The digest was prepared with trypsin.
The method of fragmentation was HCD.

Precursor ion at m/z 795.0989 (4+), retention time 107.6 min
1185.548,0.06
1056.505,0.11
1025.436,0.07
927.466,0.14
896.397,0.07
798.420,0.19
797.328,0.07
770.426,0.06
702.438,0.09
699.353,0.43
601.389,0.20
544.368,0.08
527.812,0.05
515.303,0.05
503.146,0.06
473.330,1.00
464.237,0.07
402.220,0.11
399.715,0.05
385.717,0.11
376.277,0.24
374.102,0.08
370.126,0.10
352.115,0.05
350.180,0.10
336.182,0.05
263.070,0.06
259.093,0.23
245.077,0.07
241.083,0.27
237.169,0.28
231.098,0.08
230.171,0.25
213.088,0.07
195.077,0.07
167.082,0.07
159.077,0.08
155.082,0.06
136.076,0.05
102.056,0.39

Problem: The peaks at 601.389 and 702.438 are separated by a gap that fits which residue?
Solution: With a residue mass of 101.048, threonine (T) matches the gap of 101.049.

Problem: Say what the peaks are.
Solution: 376.277 y1, 473.330 y2, 237.169 y2^2, 544.368 y3, 601.389 y4, 702.438 y5, 402.220 b2, 515.303 b3, 797.328 b5, 896.397 b6, 1025.436 b7, 699.353 b5-98, 798.420 b6-98, 927.466 b7-98, 1056.505 b8-98, 1185.548 b9-98, 159.077 internal TG, 231.098 internal EE-28, 241.083 internal EE-18, 245.077 internal DE, 259.093 internal EE, 263.070 internal M(ox)D, 102.056 imm. E, 230.171 intact tag

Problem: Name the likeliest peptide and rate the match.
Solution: (tmt)-GDLS(ph)DVEEEEEEEM(ox)DVDEATGAPK(tmt) (secure)